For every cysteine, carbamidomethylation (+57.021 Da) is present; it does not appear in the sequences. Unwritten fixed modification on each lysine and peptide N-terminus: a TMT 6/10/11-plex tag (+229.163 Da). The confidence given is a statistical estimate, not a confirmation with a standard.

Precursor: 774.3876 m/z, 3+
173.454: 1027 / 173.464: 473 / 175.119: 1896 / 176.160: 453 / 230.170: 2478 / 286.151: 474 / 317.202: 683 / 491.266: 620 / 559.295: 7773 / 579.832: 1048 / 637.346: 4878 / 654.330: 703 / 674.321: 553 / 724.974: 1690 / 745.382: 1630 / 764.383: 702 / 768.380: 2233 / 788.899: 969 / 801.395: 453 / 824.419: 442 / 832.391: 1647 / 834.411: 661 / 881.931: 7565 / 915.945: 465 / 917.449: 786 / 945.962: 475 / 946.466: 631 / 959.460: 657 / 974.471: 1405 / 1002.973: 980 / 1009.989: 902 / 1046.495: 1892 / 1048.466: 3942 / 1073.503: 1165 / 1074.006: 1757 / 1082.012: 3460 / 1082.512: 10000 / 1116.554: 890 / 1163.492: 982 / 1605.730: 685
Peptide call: SSSYFKDSESADAGGAQR
Est. probability: 99%
Formula: C92[13C]8H155N25[15N]2O36
Theoretical neutral mass: 2320.1337 Da
From protein: Sorting nexin-9 (SNX9, Q9Y5X1)
Observed mass: 2320.141 Da
Matched peaks:
175.119	y1
230.170	whole tag
286.151	y2-NH3
317.202	b1
491.266	b3
559.295	y6
579.832	b6(2+)
637.346	b7(2+)
654.330	b4
674.321	y7
745.382	b9(2+)
768.380	precursor-H2O(3+)
788.899	b10(2+)
801.395	b5
824.419	b11(2+)
832.391	y9
834.411	y14(2+)
881.931	b12(2+)
915.945	y15(2+)
917.449	b13(2+)
945.962	b14(2+)
946.466	b14(2+)+i
959.460	y16(2+)
974.471	b15(2+)
1002.973	y17(2+)
1009.989	b16(2+)
1048.466	y11
1163.492	y12

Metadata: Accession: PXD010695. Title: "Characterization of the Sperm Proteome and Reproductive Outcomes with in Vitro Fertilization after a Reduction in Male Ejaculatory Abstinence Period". organism=Homo sapiens. Conditions of this sample: material: sperm from semen; clinical group: normal. Digested with trypsin. The instrument in this experiment was Orbitrap Fusion; ions were fragmented by HCD.